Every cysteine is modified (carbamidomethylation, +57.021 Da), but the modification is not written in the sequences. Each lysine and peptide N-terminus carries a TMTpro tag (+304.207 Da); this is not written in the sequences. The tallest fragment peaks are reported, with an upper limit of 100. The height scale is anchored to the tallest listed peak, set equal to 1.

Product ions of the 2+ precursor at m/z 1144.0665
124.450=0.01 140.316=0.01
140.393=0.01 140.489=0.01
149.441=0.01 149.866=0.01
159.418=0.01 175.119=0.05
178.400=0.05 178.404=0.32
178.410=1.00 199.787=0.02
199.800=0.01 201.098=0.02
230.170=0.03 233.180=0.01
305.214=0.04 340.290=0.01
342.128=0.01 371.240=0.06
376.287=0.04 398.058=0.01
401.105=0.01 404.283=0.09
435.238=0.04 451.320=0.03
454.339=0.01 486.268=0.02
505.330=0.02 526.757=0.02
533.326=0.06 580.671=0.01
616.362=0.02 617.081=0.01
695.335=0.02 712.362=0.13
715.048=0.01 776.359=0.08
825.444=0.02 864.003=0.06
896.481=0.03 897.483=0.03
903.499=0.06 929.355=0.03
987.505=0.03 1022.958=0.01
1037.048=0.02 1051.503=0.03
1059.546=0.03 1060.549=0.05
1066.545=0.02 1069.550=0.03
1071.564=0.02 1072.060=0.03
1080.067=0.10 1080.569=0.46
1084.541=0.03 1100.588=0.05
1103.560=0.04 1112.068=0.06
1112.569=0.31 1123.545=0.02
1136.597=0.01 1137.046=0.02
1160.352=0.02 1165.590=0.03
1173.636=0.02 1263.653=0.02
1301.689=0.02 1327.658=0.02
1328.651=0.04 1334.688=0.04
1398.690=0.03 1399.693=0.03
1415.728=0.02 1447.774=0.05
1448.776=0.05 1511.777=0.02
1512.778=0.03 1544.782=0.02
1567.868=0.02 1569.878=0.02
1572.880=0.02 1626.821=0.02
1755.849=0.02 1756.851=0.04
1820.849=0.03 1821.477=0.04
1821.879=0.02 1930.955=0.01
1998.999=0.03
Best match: VEM[Oxidation]ENQIYAIPEDIM[Oxidation]R
Posterior probability: 90%
Modified residues: oxidation on M3 and oxidation on M15 | Molecular formula: C92[13C]7H160N22[15N]2O33S2 | Calculated mass: 2286.1197 Da | Matched intensity: 26% | Taxon: Homo sapiens | Neutral mass: 2286.118 Da
Annotation: y1 175.119; tag ion 305.214; y3-CH4SO 371.240; a1 376.287; b1 404.283; y3 435.238; y4-CH4SO 486.268; a2 505.330; b2 533.326; b3-CH4SO 616.362; y6-CH4SO 712.362; y6 776.359; y7-CH4SO 825.444; y8-CH4SO 896.481; y8-CH4SO M+1 897.483; b6-CH4SO 987.505; b6 1051.503; y9-CH4SO 1059.546; b7-CH4SO 1100.588; parent-CH4SO++ 1112.068; y9 1123.545; b8-CH4SO 1263.653; b8 1327.658; b9-CH4SO 1334.688; b9 1398.690; b9 M+1 1399.693; b10-CH4SO 1447.774; b10-CH4SO M+1 1448.776; b10 1511.777

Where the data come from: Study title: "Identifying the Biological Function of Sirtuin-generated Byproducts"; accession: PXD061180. This one is from Homo sapiens. Conditions of this sample: strain: HCT116; material: cell lysate; extract: soluble fraction after 48-58 °C heat gradient; multiplexed treatments: water control, O-acetyl-ADP-ribose, ADP-ribose, nicotinamide, NAD, AMP (1 mM each). Proteins were cut into peptides with trypsin. Measured on Orbitrap Fusion Lumos (HCD).